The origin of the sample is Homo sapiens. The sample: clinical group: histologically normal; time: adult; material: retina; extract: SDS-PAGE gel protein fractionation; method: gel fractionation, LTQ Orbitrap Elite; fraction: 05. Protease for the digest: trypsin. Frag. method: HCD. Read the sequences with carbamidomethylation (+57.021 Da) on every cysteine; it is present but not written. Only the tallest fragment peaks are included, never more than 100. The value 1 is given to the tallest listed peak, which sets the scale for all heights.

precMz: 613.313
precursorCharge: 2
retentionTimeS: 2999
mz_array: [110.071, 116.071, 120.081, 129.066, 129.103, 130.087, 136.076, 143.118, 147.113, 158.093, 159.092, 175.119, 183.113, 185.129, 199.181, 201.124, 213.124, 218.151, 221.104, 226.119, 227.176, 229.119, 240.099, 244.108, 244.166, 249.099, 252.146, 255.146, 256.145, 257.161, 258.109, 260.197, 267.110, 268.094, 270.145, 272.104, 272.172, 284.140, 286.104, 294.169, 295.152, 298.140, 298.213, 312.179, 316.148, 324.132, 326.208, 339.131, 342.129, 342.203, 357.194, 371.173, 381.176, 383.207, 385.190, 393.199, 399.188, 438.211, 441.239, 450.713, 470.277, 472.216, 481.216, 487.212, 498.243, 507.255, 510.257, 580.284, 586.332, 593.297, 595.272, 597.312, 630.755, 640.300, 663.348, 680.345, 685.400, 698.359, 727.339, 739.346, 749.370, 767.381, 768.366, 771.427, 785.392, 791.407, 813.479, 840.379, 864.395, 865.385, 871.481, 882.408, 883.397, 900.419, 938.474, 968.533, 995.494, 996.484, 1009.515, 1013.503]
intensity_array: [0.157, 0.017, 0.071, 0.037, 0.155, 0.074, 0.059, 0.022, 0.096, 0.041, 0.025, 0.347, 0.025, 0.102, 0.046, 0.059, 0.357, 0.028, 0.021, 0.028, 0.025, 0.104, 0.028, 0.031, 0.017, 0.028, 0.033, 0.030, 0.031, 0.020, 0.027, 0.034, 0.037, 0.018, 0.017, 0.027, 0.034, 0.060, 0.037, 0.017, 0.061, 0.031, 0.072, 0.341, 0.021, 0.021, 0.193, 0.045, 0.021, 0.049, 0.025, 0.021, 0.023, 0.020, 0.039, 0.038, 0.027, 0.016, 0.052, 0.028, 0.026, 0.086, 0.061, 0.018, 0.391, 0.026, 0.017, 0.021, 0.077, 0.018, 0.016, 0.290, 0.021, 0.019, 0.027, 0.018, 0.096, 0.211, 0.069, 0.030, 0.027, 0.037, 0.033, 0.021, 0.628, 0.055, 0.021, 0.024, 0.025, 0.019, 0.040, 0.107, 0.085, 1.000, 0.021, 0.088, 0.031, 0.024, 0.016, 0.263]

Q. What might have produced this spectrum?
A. [+42.0106]-GIIDSTVGEHR - 0.99

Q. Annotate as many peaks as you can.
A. {"y1": 175.119, "y2": 312.179, "y4": 498.243, "y5": 597.312, "y6": 698.359, "y7(2+)": 393.199, "y8": 900.419, "y8(2+)": 450.713, "y9": 1013.503, "y9(2+)": 507.255, "b2": 213.124, "b3": 326.208, "b4": 441.239, "y1-NH3": 158.093, "y2-H2O": 294.169, "y2-NH3": 295.152, "y4-NH3": 481.216, "y5-NH3": 580.284, "y6-H2O": 680.345, "y7-NH3": 768.366, "y8-H2O": 882.408, "y8-NH3": 883.397, "y9-H2O": 995.494, "y9-NH3": 996.484, "b5-H2O": 510.257, "a2": 185.129, "a3": 298.213, "int(TV-H2O)": 183.113, "int(II-CO)": 199.181, "int(TV)": 201.124, "int(II)": 227.176, "int(ID)": 229.119, "int(EH-H2O)": 249.099, "int(EH)": 267.110, "int(IDS-H2O)": 298.140, "int(IDS)": 316.148, "int(GEH)": 324.132, "int(IID)": 342.203, "imm(H)": 110.071}

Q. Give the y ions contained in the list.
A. y1, y2, y4, y5, y6, y7, y8 and y9.

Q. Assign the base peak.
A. The signal at m/z 900.419 corresponds to y8, namely the last 8 residues (DSTVGEHR), charge 1+.